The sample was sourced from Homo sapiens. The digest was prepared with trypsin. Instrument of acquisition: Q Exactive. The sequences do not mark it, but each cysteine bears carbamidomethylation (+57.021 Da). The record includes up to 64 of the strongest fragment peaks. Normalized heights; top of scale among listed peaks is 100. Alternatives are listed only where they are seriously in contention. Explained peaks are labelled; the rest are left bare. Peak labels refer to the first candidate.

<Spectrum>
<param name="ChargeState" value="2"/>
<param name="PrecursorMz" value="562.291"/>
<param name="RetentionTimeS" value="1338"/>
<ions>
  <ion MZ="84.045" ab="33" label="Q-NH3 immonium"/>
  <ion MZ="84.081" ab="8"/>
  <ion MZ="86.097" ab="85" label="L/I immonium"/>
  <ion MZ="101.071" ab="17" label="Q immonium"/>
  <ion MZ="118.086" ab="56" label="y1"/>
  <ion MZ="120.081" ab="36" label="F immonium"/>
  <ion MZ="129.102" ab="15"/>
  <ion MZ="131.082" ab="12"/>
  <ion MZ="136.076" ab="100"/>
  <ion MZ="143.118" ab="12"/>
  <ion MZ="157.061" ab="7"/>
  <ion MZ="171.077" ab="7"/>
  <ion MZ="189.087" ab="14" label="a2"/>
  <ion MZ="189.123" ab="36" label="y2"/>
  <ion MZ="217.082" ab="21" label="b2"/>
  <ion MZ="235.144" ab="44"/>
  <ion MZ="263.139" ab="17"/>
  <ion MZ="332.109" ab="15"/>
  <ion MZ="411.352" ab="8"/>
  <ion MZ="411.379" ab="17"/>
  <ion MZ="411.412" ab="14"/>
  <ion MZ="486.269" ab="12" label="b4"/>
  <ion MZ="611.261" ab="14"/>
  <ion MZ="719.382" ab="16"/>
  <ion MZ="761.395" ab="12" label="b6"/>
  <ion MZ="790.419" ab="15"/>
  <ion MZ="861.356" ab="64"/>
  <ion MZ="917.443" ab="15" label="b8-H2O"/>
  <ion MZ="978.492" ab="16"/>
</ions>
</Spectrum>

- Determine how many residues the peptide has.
  It contains 10 residues.

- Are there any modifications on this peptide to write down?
  Nope.

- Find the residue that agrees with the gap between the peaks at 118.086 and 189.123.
  Here the gap is 71.037, a match for alanine (A) with its residue mass of 71.037.

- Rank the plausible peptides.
  TDLRFQSSAV
Match confidence: very high
Alternatives: none in contention

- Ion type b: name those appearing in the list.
  b2, b4 and b6.

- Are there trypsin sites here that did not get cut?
  Yes: after R4 (1 in all).

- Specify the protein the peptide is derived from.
  Histone H3.1 (H3C1, P68431), residues 81 to 90 (other genes whose proteins hold it: 3).